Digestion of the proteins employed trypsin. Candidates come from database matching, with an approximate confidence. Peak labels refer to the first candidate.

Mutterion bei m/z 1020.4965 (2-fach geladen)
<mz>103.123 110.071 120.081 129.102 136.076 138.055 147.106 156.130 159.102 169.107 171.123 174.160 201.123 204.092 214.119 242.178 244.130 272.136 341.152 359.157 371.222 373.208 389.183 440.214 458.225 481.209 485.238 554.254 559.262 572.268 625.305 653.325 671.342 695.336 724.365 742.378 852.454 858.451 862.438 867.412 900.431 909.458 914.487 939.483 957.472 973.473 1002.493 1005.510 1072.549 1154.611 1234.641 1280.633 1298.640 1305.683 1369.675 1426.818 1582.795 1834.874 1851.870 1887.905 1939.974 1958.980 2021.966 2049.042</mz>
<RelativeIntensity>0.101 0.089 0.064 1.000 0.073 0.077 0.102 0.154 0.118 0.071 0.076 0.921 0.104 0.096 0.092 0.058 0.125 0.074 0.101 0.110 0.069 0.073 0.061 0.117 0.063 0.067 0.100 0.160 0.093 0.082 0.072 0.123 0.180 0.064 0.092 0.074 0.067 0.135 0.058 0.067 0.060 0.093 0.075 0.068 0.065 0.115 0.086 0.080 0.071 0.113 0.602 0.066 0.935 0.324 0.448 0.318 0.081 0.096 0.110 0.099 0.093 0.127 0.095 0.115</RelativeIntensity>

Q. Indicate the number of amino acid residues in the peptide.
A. Residues: 19.

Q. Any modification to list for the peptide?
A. Yes, the following: oxidation on M18.

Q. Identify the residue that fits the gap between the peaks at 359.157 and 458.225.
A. The step is 99.068; valine (V) has residue mass 99.068 and matches it.

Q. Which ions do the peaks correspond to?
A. [(559.262, "y4+"), (858.451, "y7+ +SVL"), (973.473, "y8+ +D"), (1072.549, "y9+ +V"), (1298.640, "y11+ +PE"), (1369.675, "y12+ +A"), (1582.795, "y14+ +NV"), (359.157, "b4+"), (458.225, "b5+ +V"), (572.268, "b6+ +N"), (671.342, "b7+ +V"), (742.378, "b8+ +A"), (129.102, "y1-H2O+"), (1234.641, "y11-CH4SO+"), (1280.633, "y11-H2O+"), (1305.683, "y12-CH4SO+"), (440.214, "b5-H2O+"), (554.254, "b6-H2O+"), (653.325, "b7-H2O+"), (724.365, "b8-H2O+"), (110.071, "imm H")]

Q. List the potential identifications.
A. SVDGVNVAPEVDSVLQHM[Oxidation]K (90%)

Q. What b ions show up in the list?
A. b4, b5, b6, b7 and b8.

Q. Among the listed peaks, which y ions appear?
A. y4, y7, y8, y9, y11, y12 and y14.